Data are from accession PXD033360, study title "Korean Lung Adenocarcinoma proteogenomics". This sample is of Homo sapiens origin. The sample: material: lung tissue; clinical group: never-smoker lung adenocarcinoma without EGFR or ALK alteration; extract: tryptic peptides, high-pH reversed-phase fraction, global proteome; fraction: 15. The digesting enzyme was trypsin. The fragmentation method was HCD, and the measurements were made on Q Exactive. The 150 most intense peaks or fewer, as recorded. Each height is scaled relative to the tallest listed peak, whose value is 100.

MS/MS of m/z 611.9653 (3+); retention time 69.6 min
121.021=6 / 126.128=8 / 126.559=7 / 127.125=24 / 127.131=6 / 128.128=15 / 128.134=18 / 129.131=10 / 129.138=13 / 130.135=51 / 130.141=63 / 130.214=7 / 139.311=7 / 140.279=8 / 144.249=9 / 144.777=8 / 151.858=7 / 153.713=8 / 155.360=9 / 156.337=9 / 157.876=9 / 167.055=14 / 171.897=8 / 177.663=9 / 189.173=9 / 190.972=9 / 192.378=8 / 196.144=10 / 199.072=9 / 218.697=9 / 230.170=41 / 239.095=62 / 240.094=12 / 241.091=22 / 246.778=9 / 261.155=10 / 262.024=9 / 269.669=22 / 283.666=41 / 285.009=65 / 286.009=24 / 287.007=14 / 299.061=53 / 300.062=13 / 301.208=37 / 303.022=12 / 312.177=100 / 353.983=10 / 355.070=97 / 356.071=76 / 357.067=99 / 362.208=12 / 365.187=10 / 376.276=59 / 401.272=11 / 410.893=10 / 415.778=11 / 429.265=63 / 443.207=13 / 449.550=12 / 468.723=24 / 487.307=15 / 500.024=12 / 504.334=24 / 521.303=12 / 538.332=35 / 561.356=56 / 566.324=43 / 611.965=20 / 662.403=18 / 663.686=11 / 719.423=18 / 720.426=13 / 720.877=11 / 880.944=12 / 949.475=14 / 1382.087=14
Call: (tmt)-AQHGM(ox)DDDGTGQK(tmt)
Assignment confidence: almost certain, 99%
Molecular formula: C68[13C]8H122N20[15N]2O28S | Precursor error: +0.7 ppm | Explained intensity: 47% | Neutral mass: 1832.874 Da | Peptide ends: one end was not made by the enzyme | Order taken from the database: M5-D6
Identified fragments:
ion	m/z
b4²⁺	312.177
tag reporter	130.141
b2	429.265
y1	376.276
y3	561.356
tag reporter	130.135
b3	566.324
b3²⁺	283.666
intact tag	230.170
b1	301.208
a3	538.332
y2	504.334
tag reporter	127.125
precursor³⁺	611.965
y4	662.403
tag reporter	128.134
y5	719.423
y2-NH3	487.307
tag reporter	128.128
y7	949.475
b6²⁺	443.207
tag reporter	129.138
y5+i	720.426
a2	401.272
tag reporter	129.131
tag reporter	126.128
tag reporter	127.131